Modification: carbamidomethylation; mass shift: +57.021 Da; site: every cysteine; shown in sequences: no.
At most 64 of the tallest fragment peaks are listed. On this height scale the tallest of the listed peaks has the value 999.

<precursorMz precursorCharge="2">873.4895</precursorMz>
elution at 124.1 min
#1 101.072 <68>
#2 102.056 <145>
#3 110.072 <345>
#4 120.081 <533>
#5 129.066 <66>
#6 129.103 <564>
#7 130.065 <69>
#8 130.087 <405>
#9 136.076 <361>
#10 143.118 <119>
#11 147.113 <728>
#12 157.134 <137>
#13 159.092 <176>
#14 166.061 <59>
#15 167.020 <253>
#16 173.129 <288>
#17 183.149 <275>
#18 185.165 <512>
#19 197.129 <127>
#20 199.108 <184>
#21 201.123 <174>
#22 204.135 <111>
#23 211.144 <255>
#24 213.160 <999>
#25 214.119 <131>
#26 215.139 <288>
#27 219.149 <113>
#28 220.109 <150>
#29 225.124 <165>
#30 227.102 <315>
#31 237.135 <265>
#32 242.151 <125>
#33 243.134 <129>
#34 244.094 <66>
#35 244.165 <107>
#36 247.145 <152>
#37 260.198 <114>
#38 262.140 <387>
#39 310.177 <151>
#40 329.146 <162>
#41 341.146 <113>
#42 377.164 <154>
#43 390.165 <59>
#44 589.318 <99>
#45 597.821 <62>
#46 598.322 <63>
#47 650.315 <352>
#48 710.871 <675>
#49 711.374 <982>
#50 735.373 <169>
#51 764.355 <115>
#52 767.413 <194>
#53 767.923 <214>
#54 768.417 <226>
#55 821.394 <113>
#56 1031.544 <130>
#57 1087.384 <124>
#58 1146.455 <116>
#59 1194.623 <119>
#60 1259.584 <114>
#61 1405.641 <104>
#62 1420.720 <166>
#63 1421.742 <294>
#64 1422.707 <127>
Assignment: VLLPEYGGTKVVLDDK 0.90
Molecular formula: C80H132N18O25; Monoisotopic mass: 1744.9611 Da; Share of listed intensity explained: 46%; Protein match: 10 kDa heat shock protein, mitochondrial (HSPE1, P61604); Observed mass: 1744.964 Da
Identified fragments:
ion	m/z
y1 +K	147.113
y2 +D	262.140
y3 +D	377.164
y5 +VL	589.318
y11	1194.623
y11^2+	597.821
y13 +PE	1420.720
y13^2+	710.871
y14^2+ +L	767.413
b2 +VL	213.160
y1-18	129.103
y1-17	130.087
a2	185.165
int PEY	390.165
imm(E)	102.056
imm(Y)	136.076
y11^2+ isotope	598.322
y13^2+ isotope	711.374

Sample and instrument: The sample was obtained from Homo sapiens. Sample conditions: method: Q Exactive, LC-MS/MS. The sample was digested using trypsin. Ion dissociation was performed by HCD.